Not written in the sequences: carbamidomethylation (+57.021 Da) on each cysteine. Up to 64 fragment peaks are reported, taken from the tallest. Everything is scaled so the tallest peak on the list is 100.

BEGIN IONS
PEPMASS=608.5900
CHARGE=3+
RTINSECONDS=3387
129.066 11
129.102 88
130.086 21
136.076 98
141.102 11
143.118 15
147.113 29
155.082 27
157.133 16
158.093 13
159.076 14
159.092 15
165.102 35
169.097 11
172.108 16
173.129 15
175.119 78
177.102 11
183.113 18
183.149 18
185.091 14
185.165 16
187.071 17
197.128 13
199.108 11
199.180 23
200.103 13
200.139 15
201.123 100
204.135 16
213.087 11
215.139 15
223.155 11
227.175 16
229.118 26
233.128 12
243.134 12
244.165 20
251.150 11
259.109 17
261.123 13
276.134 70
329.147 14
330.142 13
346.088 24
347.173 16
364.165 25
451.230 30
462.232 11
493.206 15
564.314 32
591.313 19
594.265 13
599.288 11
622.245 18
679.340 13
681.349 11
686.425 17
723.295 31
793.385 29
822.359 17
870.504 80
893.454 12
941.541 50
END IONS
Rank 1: DIDDDLEGEVTEECGK 99%
Molecular formula: C72H114N18O35S
Calculated monoisotopic mass: 1822.7415 Da
Error: +3.7 ppm
Source protein: Poly(U)-binding-splicing factor PUF60 (PUF60, Q9UHX1)
Position in protein: 474-489
Residues the ladder does not order: D1-I2, D3-E9
Peak annotations: {"y1 +K": 147.113, "y2 +G": 204.135, "y3 +C": 364.165, "y4 +E": 493.206, "y5 +E": 622.245, "y6 +T": 723.295, "y7 +V": 822.359, "b2 +DI": 229.118, "y1-H2O": 129.102, "y1-NH3": 130.086, "a2": 201.123}

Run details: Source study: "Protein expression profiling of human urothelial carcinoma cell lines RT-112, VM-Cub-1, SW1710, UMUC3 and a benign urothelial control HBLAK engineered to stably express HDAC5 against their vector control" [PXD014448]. The sample originates from Homo sapiens. Sample conditions: strain: VM-CUB-1; material: cultured cells; genotype: empty vector control; health: urothelial carcinoma; medium: DMEM GlutaMAX with 10% fetal calf serum. enzyme=trypsin. The spectra come from Q Exactive, and fragmentation was by HCD.